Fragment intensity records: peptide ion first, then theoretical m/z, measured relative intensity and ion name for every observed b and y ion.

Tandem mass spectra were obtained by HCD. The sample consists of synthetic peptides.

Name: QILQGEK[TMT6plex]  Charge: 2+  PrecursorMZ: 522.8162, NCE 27
242.15 (I=50) [b2]
345.70 (I=16) [y4²⁺]
355.23 (I=23) [b3]
376.28 (I=46) [y1]
402.24 (I=31) [y5²⁺]
505.32 (I=21) [y2]
562.34 (I=100) [y3]
690.40 (I=51) [y4]
803.48 (I=62) [y5]

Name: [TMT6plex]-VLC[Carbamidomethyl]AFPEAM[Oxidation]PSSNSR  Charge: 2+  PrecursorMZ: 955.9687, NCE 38
175.12 (I=18) [y1]
262.15 (I=6) [y2]
329.24 (I=100) [b1]
376.19 (I=7) [y3]
442.32 (I=42) [b2]
463.23 (I=9) [y4]
550.26 (I=1) [y5]
602.35 (I=37) [b3]
647.31 (I=20) [y6]
673.39 (I=39) [b4]
820.46 (I=31) [b5]
865.38 (I=2) [y8]
917.51 (I=1) [b6]
1046.55 (I=6) [b7]
1091.48 (I=2) [y10]
1117.59 (I=6) [b8]

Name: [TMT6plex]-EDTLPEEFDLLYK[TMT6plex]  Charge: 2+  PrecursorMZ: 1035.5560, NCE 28
359.21 (I=14) [b1]
376.28 (I=29) [y1]
474.24 (I=54) [b2]
539.34 (I=30) [y2]
575.29 (I=30) [b3]
652.42 (I=15) [y3]
688.37 (I=100) [b4]
691.87 (I=2) [y9²⁺]
765.51 (I=42) [y4]
785.42 (I=3) [b5]
880.53 (I=8) [y5]
914.47 (I=8) [b6]
1027.60 (I=11) [y6]
1043.51 (I=11) [b7]
1156.65 (I=7) [y7]
1190.58 (I=4) [b8]
1285.69 (I=2) [y8]
1305.60 (I=20) [b9]
1382.74 (I=42) [y9]
1418.69 (I=3) [b10]
1495.82 (I=4) [y10]
1531.77 (I=5) [b11]
1596.87 (I=8) [y11]
1694.84 (I=3) [b12]
1711.90 (I=3) [y12]

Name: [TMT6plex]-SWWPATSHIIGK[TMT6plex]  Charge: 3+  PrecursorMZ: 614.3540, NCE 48
317.20 (I=52) [b1]
376.28 (I=27) [y1]
433.30 (I=72) [y2]
503.28 (I=95) [b2]
546.38 (I=78) [y3]
659.47 (I=25) [y4]
689.36 (I=100) [b3]
857.45 (I=15) [b5]
958.50 (I=9) [b6]
1045.53 (I=7) [b7]

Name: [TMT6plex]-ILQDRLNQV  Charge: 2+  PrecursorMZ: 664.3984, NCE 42
118.09 (I=3) [y1]
246.14 (I=8) [y2]
343.25 (I=100) [b1]
360.19 (I=3) [y3]
428.27 (I=33) [b5²⁺]
456.34 (I=71) [b2]
473.27 (I=1) [y4]
484.81 (I=4) [b6²⁺]
541.83 (I=16) [b7²⁺]
584.40 (I=43) [b3]
605.86 (I=16) [b8²⁺]
629.37 (I=58) [y5]
699.42 (I=54) [b4]
744.40 (I=8) [y6]
872.46 (I=13) [y7]
985.54 (I=33) [y8]
1082.65 (I=2) [b7]

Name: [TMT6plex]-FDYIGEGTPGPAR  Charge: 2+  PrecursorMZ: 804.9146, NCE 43
175.12 (I=33) [y1]
246.16 (I=2) [y2]
343.21 (I=7) [y3]
377.24 (I=18) [b1]
400.23 (I=4) [y4]
492.27 (I=100) [b2]
497.28 (I=30) [y5]
598.33 (I=2) [y6]
655.33 (I=45) [b3]
768.41 (I=10) [b4]
784.39 (I=1) [y8]
825.43 (I=9) [b5]
841.42 (I=8) [y9]
954.50 (I=10) [y10]
1011.50 (I=6) [b7]
1112.55 (I=1) [b8]
1117.56 (I=12) [y11]
1232.59 (I=2) [y12]

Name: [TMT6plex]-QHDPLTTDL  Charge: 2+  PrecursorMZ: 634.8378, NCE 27
132.10 (I=1) [y1]
247.13 (I=10) [y2]
348.18 (I=7) [y3]
354.19 (I=13) [b4²⁺]
358.23 (I=2) [b1]
410.73 (I=33) [b5²⁺]
449.22 (I=7) [y4]
461.25 (I=24) [b6²⁺]
495.29 (I=8) [b2]
511.78 (I=8) [b7²⁺]
569.29 (I=100) [b8²⁺]
610.31 (I=47) [b3]
659.36 (I=15) [y6]
707.37 (I=3) [b4]
774.39 (I=2) [y7]
820.45 (I=24) [b5]
921.50 (I=10) [b6]
1022.55 (I=2) [b7]
1137.57 (I=2) [b8]

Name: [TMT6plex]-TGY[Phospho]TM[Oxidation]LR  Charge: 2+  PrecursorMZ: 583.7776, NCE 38
175.12 (I=100) [y1]
288.20 (I=33) [y2]
331.22 (I=20) [b1]
388.24 (I=10) [b2]
435.24 (I=2) [y3]
536.29 (I=8) [y4]
631.27 (I=21) [b3]
732.32 (I=32) [b4]
836.34 (I=5) [y6]
879.35 (I=14) [b5]
992.44 (I=8) [b6]